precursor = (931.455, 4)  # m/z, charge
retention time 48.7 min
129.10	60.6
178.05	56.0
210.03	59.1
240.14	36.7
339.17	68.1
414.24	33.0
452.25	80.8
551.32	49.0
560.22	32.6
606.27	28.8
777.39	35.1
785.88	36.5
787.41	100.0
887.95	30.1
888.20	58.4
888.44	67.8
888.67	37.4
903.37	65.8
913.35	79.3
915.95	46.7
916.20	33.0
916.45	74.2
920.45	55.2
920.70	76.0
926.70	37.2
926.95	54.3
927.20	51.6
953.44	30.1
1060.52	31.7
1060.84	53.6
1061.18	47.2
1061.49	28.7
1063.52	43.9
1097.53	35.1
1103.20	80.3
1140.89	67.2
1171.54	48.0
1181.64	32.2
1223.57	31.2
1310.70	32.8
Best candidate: YAPVISAEKAYHEQLTVAEITNAC(cam)FEPANQMVK, probability 0.60
Matched peaks: 787.41 = y7, 916.45 = y8, 1063.52 = y9, 1223.57 = y10, 1060.52 = y28+++, 129.10 = y1-H2O, 785.88 = b14-NH3++, 926.95 = precursor-H2O++++, 927.20 = precursor-NH3++++

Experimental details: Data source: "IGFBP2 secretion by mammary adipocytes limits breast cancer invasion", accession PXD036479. The biological material was derived from Homo sapiens. The sample: material: conditioned medium; extract: GFP-trap immunoprecipitation after DTBP cross-linking. Cleavage enzyme: trypsin. The spectra come from Q Exactive HF, and fragmentation was by HCD.